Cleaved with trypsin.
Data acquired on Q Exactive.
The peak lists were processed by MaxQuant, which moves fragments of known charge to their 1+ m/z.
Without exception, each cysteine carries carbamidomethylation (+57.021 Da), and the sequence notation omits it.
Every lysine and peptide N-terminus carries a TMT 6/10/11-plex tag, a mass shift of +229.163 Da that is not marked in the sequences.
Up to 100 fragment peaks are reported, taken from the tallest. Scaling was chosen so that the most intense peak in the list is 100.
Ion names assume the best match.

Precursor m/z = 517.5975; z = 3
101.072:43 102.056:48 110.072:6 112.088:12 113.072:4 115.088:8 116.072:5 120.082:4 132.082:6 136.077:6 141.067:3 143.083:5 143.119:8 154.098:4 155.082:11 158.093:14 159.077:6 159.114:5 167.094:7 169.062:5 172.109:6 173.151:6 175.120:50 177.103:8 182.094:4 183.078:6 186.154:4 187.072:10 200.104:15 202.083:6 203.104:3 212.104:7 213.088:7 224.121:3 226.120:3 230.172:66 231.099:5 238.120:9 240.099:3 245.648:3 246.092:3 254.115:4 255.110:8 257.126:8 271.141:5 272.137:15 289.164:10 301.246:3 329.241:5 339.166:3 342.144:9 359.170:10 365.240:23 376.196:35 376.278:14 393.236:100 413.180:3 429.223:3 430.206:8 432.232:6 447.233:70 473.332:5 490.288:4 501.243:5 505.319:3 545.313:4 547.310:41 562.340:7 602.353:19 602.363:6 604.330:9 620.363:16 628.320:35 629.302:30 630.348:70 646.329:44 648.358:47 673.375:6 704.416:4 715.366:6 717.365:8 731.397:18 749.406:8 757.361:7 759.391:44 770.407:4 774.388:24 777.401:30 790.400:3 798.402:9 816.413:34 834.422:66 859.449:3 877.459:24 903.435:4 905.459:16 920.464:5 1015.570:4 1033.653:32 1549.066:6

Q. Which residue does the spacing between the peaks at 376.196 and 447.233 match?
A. The difference is 71.037, which corresponds to alanine (A), residue mass 71.037.

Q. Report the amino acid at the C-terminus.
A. R = arginine.

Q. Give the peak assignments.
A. 393.236 = b1, 447.233 = y4, 630.348 = b4-H2O, 230.172 = cleaved tag, 834.422 = b6, 175.120 = y1, 102.056 = Imm-E, 648.358 = b4, 759.391 = b5-H2O, 646.329 = y6, 101.072 = Imm-Q, 547.310 = b3, 376.196 = y3, 628.320 = y6-H2O, 816.413 = b6-H2O, 629.302 = y6-NH3, 777.401 = b5, 774.388 = y8, 365.240 = a1, 620.363 = a4, 905.459 = b7, 272.137 = y2-NH3, 200.104 = AQ internal, 158.093 = y1-NH3, 112.088 = Imm-R-NH3, 155.082 = PG internal, 359.170 = y3-NH3, 187.072 = EG internal, 289.164 = y2, 115.088 = AA-CO internal, 749.406 = a5, 717.365 = y7, 430.206 = y4-NH3, 257.126 = GAQ internal, 757.361 = y8-NH3, 213.088 = TE-H2O internal, 172.109 = AQ-CO internal, 136.077 = Imm-Y, 159.077 = GT internal, 202.083 = SN internal, 169.062 = EG-H2O internal, 143.083 = AA internal, 271.141 = AQA internal, 231.099 = TE internal, 501.243 = y5-NH3, 490.288 = b2, 903.435 = y9, 429.223 = y4-H2O, 203.104 = TE-CO internal, 141.067 = GT-H2O internal, 224.121 = y4++

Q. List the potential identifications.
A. YPGTEGAQAASNR (very high, 99%)

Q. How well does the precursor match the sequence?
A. The calculated m/z equals 517.5969; accordingly, the error equals +1.2 ppm.